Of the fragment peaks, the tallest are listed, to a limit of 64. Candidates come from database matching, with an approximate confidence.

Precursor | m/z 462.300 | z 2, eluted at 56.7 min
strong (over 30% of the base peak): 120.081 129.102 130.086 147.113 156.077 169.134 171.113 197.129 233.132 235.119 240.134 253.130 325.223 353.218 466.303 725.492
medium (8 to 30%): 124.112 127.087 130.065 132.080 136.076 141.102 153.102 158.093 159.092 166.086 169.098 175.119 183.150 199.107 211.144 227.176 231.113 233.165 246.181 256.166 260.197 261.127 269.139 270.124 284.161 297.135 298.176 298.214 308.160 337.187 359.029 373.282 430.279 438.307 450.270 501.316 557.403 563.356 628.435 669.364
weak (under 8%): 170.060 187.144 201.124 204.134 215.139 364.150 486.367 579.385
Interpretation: TPPAAILLK (confidence 0.99)
Calculated monoisotopic mass: 922.5852 Da; Bonds covered: 7 of 8; Species: Proteus mirabilis; Observed mass: 922.585 Da; Order not shown by the fragments: T1-P2
Ions assigned: 129.10 -> y_1-H2O, 130.09 -> y_1-NH3, 147.11 -> y_1, 171.11 -> a_2, 199.11 -> b_2, 240.13 -> int(PAA), 256.17 -> int(AAI), 260.20 -> y_2, 298.21 -> int(AIL), 337.19 -> int(PPAA), 353.22 -> int(PAAI), 373.28 -> y_3, 450.27 -> int(PPAAI), 466.30 -> int(PAAIL), 486.37 -> y_4, 557.40 -> y_5, 563.36 -> int(PPAAIL), 579.39 -> int(PAAILL), 628.44 -> y_6, 725.49 -> y_7

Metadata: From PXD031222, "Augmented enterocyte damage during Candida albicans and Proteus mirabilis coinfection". The study's record names Candida albicans and Proteus mirabilis HI4320. The protease used was trypsin. Data acquired on Q Exactive HF.